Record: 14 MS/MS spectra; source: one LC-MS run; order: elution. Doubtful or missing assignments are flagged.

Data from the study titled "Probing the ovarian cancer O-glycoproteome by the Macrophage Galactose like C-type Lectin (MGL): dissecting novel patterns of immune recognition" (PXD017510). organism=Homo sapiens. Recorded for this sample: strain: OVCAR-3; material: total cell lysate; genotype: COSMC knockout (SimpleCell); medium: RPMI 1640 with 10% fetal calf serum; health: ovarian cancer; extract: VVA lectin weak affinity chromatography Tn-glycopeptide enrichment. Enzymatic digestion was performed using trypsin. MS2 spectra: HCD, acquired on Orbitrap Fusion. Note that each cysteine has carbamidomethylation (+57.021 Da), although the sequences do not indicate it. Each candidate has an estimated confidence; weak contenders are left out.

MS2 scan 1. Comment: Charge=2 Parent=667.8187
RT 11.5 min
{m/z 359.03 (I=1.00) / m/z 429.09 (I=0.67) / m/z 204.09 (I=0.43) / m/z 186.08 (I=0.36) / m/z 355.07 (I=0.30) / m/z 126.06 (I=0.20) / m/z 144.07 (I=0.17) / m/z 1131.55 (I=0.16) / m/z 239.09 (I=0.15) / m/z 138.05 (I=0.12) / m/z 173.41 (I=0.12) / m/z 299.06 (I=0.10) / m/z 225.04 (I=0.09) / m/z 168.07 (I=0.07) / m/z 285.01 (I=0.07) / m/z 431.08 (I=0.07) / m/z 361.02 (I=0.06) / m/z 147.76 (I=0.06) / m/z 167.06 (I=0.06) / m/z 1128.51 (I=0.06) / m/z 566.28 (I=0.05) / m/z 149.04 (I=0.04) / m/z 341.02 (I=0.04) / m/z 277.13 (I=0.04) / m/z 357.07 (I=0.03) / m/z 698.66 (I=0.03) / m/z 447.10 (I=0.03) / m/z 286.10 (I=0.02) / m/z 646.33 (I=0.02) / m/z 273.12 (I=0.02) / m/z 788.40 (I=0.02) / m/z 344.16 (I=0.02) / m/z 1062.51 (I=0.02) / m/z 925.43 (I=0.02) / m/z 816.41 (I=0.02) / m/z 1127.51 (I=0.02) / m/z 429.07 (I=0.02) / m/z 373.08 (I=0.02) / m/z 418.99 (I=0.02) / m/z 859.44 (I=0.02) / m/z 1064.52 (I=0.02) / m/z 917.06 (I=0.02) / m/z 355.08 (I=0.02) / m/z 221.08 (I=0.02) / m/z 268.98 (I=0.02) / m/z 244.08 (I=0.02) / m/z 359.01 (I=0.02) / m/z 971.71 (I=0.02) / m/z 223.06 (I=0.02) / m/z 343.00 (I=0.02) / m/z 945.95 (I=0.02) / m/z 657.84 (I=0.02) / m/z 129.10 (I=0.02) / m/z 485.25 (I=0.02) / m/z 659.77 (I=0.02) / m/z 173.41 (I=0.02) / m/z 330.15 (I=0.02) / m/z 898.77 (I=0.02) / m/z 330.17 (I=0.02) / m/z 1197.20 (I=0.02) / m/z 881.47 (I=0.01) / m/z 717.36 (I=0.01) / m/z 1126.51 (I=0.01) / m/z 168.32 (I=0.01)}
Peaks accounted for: no ion series assigned
Possible sequences: unassigned
Observed mass: 1333.623 Da

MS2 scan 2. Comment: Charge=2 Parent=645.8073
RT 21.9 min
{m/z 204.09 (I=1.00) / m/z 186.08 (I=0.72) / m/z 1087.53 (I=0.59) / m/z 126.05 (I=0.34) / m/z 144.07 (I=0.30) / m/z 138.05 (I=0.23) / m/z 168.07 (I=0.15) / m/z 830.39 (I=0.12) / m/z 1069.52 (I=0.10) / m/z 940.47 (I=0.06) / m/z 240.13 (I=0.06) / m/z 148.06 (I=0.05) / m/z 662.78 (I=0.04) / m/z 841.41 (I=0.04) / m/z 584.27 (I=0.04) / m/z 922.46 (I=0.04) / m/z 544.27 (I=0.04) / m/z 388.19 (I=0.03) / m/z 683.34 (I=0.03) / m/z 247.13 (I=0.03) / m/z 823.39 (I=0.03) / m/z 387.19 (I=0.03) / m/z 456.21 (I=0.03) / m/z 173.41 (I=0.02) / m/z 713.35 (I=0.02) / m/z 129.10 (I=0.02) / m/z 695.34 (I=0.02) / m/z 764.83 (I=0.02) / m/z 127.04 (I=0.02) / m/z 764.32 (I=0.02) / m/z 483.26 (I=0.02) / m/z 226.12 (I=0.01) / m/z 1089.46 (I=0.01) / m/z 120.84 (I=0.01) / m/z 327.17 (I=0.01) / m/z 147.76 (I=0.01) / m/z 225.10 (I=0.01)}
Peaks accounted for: 148.06 y(1)+ +E | 247.13 y(2)+ +V | 830.39 y(7)+ | 483.26 b(4)+ | 713.35 b(6)+ +TE | 841.41 b(7)+ +Q | 940.47 b(8)+ +V | 240.13 b(2)-H2O+ | 695.34 b(6)-H2O+ | 823.39 b(7)-H2O+ | 922.46 b(8)-H2O+ | 138.05 HexNAc fragment | 144.07 HexNAc fragment | 168.07 HexNAc-2H2O | 186.08 HexNAc-H2O | 204.09 HexNAc | 544.27 Y0++ | 1087.53 Y0+ | 226.12 int PQ | 327.17 int PQT | 456.21 int PQTE | 584.27 int PQTEQ | 683.34 int PQTEQV
Possible sequences:
- EKPQT(+203.08)EQVE (90%)
Error: +1.0 ppm
Share of listed intensity explained: 84%
Observed mass: 1289.600 Da

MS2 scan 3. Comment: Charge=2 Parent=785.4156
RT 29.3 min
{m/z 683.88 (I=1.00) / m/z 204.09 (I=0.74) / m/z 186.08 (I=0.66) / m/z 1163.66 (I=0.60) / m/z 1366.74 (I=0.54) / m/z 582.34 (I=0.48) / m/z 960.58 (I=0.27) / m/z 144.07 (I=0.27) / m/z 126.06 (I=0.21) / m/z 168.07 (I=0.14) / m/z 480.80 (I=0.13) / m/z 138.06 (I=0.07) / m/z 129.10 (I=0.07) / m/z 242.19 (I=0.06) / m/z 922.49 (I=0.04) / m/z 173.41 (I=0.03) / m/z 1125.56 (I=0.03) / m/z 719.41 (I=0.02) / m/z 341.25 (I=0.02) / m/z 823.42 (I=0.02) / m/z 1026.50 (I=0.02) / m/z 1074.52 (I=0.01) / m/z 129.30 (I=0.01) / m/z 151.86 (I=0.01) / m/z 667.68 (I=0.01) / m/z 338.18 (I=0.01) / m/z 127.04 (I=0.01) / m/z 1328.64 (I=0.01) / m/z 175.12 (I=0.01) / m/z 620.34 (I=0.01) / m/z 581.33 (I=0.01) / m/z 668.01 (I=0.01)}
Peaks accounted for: no ion series assigned
Possible sequences: not identified
Observed mass: 1568.817 Da

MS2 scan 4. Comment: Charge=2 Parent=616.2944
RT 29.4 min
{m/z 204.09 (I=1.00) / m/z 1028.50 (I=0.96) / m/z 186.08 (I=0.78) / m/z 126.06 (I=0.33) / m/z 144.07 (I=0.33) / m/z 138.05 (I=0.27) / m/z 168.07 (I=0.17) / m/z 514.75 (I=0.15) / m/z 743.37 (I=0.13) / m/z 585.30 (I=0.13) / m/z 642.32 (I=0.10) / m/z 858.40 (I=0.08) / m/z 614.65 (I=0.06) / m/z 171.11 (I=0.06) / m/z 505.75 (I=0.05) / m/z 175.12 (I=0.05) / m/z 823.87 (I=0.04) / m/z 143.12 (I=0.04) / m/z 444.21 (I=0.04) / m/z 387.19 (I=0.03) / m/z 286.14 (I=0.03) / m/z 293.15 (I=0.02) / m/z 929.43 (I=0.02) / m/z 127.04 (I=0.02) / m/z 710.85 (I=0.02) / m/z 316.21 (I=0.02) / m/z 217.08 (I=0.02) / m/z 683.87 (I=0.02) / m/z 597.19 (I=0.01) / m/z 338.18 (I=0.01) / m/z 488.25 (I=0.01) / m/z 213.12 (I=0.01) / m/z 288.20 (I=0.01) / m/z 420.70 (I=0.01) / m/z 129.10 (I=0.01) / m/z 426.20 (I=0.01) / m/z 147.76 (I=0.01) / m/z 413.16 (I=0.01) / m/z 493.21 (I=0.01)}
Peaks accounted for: 175.12 y(1)+ +R | 488.25 y(4)+ +PTD | 585.30 y(5)+ +P | 293.15 y(5)++ | 642.32 y(6)+ +G | 743.37 y(7)+ +T | 858.40 y(8)+ +D | 929.43 y(9)+ +A | 171.11 b(2)+ +VA | 286.14 b(3)+ +D | 387.19 b(4)+ +T | 444.21 b(5)+ +G | 420.70 y(8)-H2O++ | 426.20 b(5)-H2O+ | 143.12 a(2)+ | 138.05 HexNAc fragment | 144.07 HexNAc fragment | 168.07 HexNAc-2H2O | 186.08 HexNAc-H2O | 204.09 HexNAc | 514.75 Y0++ | 1028.50 Y0+ | 217.08 int DT
Possible sequences:
- VADTGPPTDR with O-linked sugar of composition HexNAc1 (+203.079 Da) (unlocalised) (90%)
Observed mass: 1230.574 Da

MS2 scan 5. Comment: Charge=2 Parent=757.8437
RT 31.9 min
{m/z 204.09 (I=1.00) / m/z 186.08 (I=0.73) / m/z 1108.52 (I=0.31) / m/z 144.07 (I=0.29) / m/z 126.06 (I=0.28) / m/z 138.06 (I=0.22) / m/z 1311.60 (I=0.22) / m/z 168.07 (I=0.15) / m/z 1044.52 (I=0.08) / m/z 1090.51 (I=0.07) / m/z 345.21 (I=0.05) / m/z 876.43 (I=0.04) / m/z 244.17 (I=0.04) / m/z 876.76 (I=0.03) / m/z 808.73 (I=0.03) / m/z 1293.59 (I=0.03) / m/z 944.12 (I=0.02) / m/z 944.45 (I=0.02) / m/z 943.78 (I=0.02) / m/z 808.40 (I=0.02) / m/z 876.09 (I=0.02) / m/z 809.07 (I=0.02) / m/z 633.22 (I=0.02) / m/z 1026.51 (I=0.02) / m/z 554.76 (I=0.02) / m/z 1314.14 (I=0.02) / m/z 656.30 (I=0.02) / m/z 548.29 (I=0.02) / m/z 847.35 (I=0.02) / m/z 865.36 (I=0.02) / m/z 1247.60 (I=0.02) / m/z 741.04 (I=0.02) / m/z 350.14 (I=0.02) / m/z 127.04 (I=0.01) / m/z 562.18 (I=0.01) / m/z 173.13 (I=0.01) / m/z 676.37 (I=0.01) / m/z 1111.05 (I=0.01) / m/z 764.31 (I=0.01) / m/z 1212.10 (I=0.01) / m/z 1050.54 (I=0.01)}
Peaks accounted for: no ion series assigned
Possible sequences: no confident match
Observed mass: 1513.673 Da

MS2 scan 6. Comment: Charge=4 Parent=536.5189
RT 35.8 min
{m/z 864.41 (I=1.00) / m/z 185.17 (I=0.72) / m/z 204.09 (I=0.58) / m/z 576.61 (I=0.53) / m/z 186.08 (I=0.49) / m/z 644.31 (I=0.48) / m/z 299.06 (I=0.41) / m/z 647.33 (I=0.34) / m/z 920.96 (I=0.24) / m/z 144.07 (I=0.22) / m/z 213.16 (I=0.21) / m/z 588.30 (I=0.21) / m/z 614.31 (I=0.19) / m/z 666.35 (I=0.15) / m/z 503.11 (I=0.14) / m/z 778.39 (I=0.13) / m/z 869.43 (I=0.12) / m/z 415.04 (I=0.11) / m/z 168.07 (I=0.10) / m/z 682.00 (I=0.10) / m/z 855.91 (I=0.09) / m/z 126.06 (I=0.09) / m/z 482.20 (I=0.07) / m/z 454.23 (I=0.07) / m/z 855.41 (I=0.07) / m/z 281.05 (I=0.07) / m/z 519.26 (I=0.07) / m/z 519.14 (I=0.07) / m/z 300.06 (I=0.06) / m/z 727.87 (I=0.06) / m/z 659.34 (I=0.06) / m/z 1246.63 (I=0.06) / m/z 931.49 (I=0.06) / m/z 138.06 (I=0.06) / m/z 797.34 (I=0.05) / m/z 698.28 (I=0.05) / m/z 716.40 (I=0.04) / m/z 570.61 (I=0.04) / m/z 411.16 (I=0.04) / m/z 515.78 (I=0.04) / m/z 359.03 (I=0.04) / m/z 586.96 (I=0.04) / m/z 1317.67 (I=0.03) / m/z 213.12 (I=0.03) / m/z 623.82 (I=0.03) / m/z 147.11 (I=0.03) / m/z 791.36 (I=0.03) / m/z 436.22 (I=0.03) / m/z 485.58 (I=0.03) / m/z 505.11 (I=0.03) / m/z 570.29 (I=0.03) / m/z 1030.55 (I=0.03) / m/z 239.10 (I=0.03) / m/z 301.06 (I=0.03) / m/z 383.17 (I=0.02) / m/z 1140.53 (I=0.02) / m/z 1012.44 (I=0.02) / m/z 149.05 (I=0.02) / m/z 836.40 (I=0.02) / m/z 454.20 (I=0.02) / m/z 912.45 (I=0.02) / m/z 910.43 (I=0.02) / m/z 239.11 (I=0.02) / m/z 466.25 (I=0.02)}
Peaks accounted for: 147.11 y(1)+ +K | 588.30 y(5)+ | 716.40 y(6)+ +K | 931.49 y(8)+ +SQ | 466.25 y(8)++ | 1030.55 y(9)+ +V | 515.78 y(9)++ | 1246.63 y(11)+ +SE | 623.82 y(11)++ | 1317.67 y(12)+ +A | 659.34 y(12)++ | 727.87 y(13)++ +H | 485.58 y(13)+++ | 778.39 y(14)++ +T | 519.26 y(14)+++ | 864.41 y(16)++ +GD | 576.61 y(16)+++ | 920.96 y(17)++ +I | 614.31 y(17)+++ | 213.16 b(2)+ +VI | 910.43 b(9)+ | 570.29 y(5)-H2O+ | 855.41 y(16)-H2O++ | 855.91 y(16)-NH3++ | 912.45 y(17)-NH3++ | 185.17 a(2)+ | 138.06 HexNAc fragment | 144.07 HexNAc fragment | 168.07 HexNAc-2H2O | 186.08 HexNAc-H2O | 204.09 HexNAc | 647.33 Y0+++ | 239.11 int TH | 411.16 int GDTH
Possible sequences:
- VIGDTHASEVSQKPNTEK plus O-linked sugar of composition HexNAc1 (+203.079 Da), site not determined (90%)
Observed mass: 2142.046 Da

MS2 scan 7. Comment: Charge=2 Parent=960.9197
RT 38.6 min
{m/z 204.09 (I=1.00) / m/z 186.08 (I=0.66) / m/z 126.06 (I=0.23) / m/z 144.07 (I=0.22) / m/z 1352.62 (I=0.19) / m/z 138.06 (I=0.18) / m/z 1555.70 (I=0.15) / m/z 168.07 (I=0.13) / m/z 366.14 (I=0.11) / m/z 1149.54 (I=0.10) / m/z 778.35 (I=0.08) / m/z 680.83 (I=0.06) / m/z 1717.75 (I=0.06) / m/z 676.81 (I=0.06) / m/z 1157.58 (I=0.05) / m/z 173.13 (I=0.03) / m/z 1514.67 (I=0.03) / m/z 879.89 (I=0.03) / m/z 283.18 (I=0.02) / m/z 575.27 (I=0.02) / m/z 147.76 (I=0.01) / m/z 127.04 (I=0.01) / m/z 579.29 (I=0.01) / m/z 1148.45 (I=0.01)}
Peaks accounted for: no ion series assigned
Possible sequences: unassigned
Observed mass: 1919.825 Da

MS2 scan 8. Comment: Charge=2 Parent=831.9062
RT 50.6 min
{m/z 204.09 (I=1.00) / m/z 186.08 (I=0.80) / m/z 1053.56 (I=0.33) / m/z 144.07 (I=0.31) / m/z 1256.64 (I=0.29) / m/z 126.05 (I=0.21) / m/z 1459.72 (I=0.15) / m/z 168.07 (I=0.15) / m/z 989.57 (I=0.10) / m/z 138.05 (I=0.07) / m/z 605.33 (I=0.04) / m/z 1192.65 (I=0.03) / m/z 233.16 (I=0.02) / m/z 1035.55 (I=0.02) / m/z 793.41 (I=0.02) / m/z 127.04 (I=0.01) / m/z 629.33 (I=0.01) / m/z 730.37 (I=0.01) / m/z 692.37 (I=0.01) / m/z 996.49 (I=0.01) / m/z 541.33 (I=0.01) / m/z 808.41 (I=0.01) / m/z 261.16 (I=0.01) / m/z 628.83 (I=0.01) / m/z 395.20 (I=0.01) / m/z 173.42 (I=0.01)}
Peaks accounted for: 395.20 y(3)+ +M(+15.99)TK | 605.33 y(5)+ +PI | 692.37 y(6)+ +S | 793.41 y(7)+ +T | 261.16 b(2)+ +LF | 541.33 y(5)-CH4SO+ | 233.16 a(2)+ | 138.05 HexNAc fragment | 144.07 HexNAc fragment | 168.07 HexNAc-2H2O | 186.08 HexNAc-H2O | 204.09 HexNAc | 628.83 Y1++ | 1053.56 Y0+ | 1256.64 Y1+ | 629.33 Y1++ 13C
Possible sequences:
- LFTSPIM(+15.99)TK + O-linked sugar of composition HexNAc3 (+609.238 Da) (site open) (90%)
Observed mass: 1661.798 Da

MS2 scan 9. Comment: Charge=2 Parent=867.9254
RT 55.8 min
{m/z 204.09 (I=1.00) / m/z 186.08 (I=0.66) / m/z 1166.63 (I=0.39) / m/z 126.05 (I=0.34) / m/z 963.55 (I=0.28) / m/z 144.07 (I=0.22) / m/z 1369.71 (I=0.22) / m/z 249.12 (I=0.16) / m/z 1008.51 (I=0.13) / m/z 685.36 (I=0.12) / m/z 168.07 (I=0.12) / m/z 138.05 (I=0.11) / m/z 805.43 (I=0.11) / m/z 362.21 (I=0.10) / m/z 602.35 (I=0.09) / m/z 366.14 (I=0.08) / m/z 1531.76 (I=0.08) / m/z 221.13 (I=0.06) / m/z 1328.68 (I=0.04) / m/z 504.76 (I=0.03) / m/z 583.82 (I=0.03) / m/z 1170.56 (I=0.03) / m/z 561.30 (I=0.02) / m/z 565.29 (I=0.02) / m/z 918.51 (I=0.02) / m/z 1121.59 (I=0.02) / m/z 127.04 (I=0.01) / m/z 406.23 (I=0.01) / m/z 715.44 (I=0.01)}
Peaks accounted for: no ion series assigned
Possible sequences: no confident match
Observed mass: 1733.836 Da

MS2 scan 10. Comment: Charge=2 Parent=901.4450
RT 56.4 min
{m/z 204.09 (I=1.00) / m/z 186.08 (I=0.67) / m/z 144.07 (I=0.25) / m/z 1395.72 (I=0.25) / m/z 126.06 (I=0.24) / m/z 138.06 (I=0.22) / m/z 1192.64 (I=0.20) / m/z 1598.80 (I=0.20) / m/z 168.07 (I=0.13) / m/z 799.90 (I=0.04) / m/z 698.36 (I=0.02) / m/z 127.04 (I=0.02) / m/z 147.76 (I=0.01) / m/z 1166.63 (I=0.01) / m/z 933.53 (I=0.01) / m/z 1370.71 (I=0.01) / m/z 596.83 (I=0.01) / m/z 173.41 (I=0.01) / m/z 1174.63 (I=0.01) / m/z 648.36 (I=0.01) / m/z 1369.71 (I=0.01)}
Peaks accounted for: no ion series assigned
Possible sequences: no confident match
Observed mass: 1800.875 Da

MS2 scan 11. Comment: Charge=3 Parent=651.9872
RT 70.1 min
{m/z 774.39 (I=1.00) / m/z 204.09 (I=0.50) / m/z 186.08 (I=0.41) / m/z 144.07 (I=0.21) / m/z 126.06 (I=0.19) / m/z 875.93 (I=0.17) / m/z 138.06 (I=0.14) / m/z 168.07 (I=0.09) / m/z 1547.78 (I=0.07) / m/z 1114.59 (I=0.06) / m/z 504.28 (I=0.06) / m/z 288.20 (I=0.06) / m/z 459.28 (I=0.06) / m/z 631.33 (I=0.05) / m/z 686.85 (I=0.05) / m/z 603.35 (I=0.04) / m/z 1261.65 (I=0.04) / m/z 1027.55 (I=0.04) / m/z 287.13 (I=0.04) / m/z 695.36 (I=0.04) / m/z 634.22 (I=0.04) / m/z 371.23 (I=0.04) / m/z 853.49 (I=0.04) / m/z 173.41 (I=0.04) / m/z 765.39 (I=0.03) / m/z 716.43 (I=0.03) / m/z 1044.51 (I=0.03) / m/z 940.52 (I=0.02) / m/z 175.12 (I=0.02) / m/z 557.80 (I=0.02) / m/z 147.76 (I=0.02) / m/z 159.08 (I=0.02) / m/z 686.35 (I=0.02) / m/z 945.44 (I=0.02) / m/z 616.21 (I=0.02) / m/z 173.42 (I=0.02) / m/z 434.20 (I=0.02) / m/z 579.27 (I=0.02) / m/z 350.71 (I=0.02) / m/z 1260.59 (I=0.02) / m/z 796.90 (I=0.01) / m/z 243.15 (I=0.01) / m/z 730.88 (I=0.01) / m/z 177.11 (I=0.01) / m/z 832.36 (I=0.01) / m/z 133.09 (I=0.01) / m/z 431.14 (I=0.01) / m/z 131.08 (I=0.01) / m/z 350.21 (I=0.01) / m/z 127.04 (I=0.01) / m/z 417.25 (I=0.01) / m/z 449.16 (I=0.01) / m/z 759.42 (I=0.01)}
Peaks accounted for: 175.12 y(1)+ +R | 288.20 y(2)+ +L | 417.25 y(3)+ +E | 504.28 y(4)+ +S | 603.35 y(5)+ +V | 716.43 y(6)+ +L | 853.49 y(7)+ +H | 940.52 y(8)+ +S | 1027.55 y(9)+ +S | 1114.59 y(10)+ +S | 557.80 y(10)++ | 1261.65 y(11)+ +F | 631.33 y(11)++ | 695.36 y(12)++ +Q | 730.88 y(13)++ +A | 159.08 b(2)+ +SA | 287.13 b(3)+ +Q | 434.20 b(4)+ +F | 832.36 b(8)+ | 945.44 b(9)+ +L | 1044.51 b(10)+ +V | 1260.59 b(12)+ +SE | 350.21 y(6)-NH3++ | 686.35 y(12)-H2O++ | 686.85 y(12)-NH3++ | 131.08 a(2)+ | 138.06 HexNAc fragment | 144.07 HexNAc fragment | 168.07 HexNAc-2H2O | 186.08 HexNAc-H2O | 204.09 HexNAc | 774.39 Y0++ | 875.93 Y1++ | 1547.78 Y0+
Possible sequences:
- SAQFSSSHLVSELR + O-linked sugar of composition HexNAc2 (+406.159 Da) (site open) (90%)
Observed mass: 1952.940 Da

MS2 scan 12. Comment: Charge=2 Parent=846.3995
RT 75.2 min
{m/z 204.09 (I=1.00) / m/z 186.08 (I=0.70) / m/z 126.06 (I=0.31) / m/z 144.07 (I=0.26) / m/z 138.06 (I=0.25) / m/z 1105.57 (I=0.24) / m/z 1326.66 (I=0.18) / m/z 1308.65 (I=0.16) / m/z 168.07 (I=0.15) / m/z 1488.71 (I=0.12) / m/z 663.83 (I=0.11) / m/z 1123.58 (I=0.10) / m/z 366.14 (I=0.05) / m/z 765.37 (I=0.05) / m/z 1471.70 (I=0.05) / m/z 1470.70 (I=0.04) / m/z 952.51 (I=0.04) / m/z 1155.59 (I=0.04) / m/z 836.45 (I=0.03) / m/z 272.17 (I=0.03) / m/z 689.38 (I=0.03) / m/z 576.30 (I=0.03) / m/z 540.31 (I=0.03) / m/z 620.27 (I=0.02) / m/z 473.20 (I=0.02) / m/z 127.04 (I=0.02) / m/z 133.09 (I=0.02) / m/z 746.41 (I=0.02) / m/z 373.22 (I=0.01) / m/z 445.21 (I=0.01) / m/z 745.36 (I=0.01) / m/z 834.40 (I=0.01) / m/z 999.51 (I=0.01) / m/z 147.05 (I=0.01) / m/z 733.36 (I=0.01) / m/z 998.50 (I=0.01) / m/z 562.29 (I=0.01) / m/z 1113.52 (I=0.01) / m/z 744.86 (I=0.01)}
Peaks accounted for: no ion series assigned
Possible sequences: not identified
Observed mass: 1690.784 Da

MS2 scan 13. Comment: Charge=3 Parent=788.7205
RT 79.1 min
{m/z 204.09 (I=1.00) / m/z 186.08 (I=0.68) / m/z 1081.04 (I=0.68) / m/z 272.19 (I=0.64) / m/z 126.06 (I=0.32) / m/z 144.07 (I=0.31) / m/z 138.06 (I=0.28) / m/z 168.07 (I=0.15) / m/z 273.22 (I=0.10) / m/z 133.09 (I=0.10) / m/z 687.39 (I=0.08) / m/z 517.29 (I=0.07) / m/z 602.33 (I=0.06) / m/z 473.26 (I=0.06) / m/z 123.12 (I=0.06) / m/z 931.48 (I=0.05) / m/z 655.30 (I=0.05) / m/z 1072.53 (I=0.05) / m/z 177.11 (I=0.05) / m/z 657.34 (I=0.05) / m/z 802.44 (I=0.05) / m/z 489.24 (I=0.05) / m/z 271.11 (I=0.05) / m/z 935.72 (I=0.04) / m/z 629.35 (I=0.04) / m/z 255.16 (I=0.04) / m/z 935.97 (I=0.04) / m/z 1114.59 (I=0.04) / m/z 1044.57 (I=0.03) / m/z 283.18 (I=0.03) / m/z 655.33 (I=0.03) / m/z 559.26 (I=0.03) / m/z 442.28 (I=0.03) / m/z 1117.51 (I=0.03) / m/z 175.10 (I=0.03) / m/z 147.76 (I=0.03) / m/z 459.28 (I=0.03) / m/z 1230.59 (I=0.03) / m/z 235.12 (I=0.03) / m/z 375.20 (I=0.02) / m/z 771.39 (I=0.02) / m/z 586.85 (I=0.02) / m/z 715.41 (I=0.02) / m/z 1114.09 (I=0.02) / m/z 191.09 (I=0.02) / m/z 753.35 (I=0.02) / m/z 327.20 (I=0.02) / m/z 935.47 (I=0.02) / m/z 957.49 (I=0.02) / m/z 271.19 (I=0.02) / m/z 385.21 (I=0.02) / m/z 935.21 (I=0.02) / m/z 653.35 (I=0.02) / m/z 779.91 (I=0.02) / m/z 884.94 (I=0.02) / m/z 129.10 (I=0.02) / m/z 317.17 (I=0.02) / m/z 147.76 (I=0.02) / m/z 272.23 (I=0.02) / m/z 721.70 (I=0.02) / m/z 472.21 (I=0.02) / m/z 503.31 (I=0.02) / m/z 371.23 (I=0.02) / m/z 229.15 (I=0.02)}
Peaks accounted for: no ion series assigned
Possible sequences: no confident match
Observed mass: 2363.140 Da

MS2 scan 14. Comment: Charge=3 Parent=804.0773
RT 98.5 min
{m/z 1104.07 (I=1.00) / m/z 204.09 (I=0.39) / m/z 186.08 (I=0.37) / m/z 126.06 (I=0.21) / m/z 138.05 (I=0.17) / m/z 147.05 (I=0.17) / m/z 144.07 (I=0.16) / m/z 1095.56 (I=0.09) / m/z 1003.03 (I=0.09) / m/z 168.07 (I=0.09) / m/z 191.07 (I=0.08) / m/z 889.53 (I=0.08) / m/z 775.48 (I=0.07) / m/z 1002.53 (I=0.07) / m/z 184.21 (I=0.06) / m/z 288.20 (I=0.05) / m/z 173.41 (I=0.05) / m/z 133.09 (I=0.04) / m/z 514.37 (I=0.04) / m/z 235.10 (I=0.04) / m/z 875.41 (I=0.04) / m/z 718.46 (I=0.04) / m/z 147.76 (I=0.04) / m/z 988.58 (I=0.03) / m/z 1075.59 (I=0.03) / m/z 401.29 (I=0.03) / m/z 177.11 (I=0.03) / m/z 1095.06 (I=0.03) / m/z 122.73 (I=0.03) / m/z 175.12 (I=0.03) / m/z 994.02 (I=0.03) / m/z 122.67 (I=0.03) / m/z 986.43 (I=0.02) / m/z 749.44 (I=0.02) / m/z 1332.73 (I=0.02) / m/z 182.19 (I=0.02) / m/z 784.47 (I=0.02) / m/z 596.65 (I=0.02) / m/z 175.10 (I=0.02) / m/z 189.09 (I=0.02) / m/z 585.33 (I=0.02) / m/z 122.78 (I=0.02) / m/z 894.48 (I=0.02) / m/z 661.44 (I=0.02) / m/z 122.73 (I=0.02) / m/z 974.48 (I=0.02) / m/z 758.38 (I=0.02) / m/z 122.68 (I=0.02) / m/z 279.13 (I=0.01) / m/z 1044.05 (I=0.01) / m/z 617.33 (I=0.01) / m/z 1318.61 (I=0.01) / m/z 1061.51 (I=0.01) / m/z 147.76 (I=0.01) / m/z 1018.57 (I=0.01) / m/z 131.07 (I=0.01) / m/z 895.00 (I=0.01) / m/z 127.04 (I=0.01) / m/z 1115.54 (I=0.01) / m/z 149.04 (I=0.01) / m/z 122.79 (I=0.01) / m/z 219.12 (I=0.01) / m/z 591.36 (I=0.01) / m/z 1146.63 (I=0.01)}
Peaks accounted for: 175.12 y(1)+ +R | 288.20 y(2)+ +L | 401.29 y(3)+ +L | 514.37 y(4)+ +L | 661.44 y(5)+ +F | 718.46 y(6)+ +G | 775.48 y(7)+ +G | 889.53 y(8)+ +N | 1018.57 y(9)+ +E | 1075.59 y(10)+ +G | 1146.63 y(11)+ +A | 617.33 y(12)++ +S | 1332.73 y(13)+ +V | 1115.54 b(11)+ | 138.05 HexNAc fragment | 144.07 HexNAc fragment | 168.07 HexNAc-2H2O | 186.08 HexNAc-H2O | 204.09 HexNAc | 1002.53 Y0++ | 1104.07 Y1++ | 1003.03 Y0++ 13C
Possible sequences:
- TRPTTDVSAGENGGFLLLR, carrying O-linked sugar of composition HexNAc2 (+406.159 Da) at an undetermined site (90%)
Observed mass: 2409.210 Da